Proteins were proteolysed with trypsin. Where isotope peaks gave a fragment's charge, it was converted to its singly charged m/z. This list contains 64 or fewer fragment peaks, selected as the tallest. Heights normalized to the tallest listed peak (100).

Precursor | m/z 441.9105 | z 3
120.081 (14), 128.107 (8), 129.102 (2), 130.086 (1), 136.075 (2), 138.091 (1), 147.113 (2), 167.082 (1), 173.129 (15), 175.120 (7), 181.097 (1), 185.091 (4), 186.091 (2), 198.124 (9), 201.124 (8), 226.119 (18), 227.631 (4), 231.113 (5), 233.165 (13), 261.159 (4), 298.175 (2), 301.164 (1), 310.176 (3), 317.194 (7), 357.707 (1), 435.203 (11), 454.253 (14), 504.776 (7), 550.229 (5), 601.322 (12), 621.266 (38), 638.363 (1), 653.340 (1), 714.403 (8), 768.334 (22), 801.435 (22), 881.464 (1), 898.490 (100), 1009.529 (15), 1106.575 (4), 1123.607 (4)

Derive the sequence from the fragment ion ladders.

The precursor is at m/z 441.9105, its charge is 3+, and its neutral mass is 1322.710 Da.

With water plus a proton (19.018) as the starting point, the y ladder from the C-terminus reads:
y1 175.120: +156.102 = R
y3 317.194: +142.074 = a mass that would fit A + A
y4 454.253: +137.059 = H
y5 601.322: +147.069 = F
y6 714.403: +113.081 = L/I
y7 801.435: +87.032 = S
y8 898.490: +97.055 = P
y10 1123.607: +225.117 = possibly P + Q (order not shown)
From the last y ion to the whole peptide (MH+): 200.11 = possibly L/I + S, or T + V (order not shown)

Reading the b ions from the N-terminus, with a proton (1.007) as the start:
b2 201.124: +200.117 = possibly L/I + S, or T + V (order not shown)
b3 298.175: +97.051 = P

Joining the ladders at b 298.175 and y 898.490: 128.06 = Q

From these steps alone: [gap 200.117]PQPSLFH[gap 142.074]R. Each L may be isoleucine.

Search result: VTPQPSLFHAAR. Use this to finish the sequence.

Gap 200.117 -> VT (200.116)
Gap 142.074 -> AA (142.074)
Whole peptide: calculated 1322.710 Da, measured 1322.710.

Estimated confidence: very high
Fragment assignments:
m/z 898.490: y8
m/z 801.435: y7
m/z 226.119: internal PQ
m/z 173.129: a2
m/z 1009.529: y9-NH3
m/z 454.253: y4
m/z 120.081: imm F
m/z 233.165: internal LF-CO
m/z 601.322: y5
m/z 198.124: internal PQ-CO
m/z 201.124: b2
m/z 714.403: y6
m/z 504.776: y9-H2O²⁺
m/z 317.194: y3
m/z 175.120: y1
m/z 227.631: y4²⁺
m/z 1123.607: y10
m/z 185.091: internal PS
m/z 1106.575: y10-NH3
m/z 261.159: internal LF
m/z 298.175: b3
m/z 301.164: y5²⁺
m/z 881.464: y8-NH3
m/z 357.707: y6²⁺
m/z 167.082: internal PS-H2O
m/z 653.340: internal PSLFHA